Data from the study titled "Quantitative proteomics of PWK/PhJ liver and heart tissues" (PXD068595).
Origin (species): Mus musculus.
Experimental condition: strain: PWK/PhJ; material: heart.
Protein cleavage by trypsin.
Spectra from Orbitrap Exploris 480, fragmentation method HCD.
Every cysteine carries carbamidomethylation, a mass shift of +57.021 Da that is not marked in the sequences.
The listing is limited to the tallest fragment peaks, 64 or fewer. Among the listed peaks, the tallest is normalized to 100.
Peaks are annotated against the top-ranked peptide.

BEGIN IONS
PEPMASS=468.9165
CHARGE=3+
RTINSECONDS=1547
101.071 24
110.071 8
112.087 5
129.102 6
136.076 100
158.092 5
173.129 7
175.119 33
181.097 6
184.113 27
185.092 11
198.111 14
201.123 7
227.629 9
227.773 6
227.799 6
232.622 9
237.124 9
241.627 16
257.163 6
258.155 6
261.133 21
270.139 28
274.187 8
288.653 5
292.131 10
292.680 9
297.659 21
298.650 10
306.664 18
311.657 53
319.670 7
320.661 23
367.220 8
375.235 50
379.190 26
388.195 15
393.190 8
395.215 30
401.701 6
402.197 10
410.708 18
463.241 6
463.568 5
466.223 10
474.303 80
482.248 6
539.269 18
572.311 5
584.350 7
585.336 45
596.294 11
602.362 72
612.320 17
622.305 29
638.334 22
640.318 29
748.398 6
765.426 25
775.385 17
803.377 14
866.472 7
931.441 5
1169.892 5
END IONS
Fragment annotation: y1 +R = 175.12; y2 +V = 274.19; y3 +T = 375.24; y4 +V = 474.30; y5 +Q = 602.36; y6 +Y = 765.43; y7 +T = 866.47; b2 +RT = 258.16; b3 +H = 395.22; b3²⁺ = 198.11; b4 +S = 482.25; b4²⁺ = 241.63; b5 +G = 539.27; b5²⁺ = 270.14; b6 +T = 640.32; b6²⁺ = 320.66; b7 +Y = 803.38; b7²⁺ = 402.20; b8 +Q = 931.44; b8²⁺ = 466.22; y1-NH3 = 158.09; y2-NH3 = 257.16; y5-H2O = 584.35; y5-NH3 = 585.34; y5-H2O²⁺ = 292.68; y6-NH3 = 748.40; b4-H2O²⁺ = 232.62; b5-H2O²⁺ = 261.13; b6-H2O = 622.31; b6-H2O²⁺ = 311.66; b7-H2O²⁺ = 393.19; a3 = 367.22; a6 = 612.32; a7 = 775.39; precursor-NH3³⁺ = 463.24; int VT-CO = 173.13; int VT = 201.12; int YQ = 292.13; imm Q = 101.07; imm H = 110.07; imm R-NH3 = 112.09; imm Y = 136.08
Hits:
- RTHSGTYQVTVR (prob. 99%)
Mass error: +0.5 ppm | Explained intensity: 78% | Backbone bonds with an ion: 10 of 11 | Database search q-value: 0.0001 | Protein: Myosin-binding protein C, cardiac-type (Mybpc3, O70468) | Protein positions: 1033-1044 | Protein's organism: Mus musculus | Precursor neutral mass: 1403.728 Da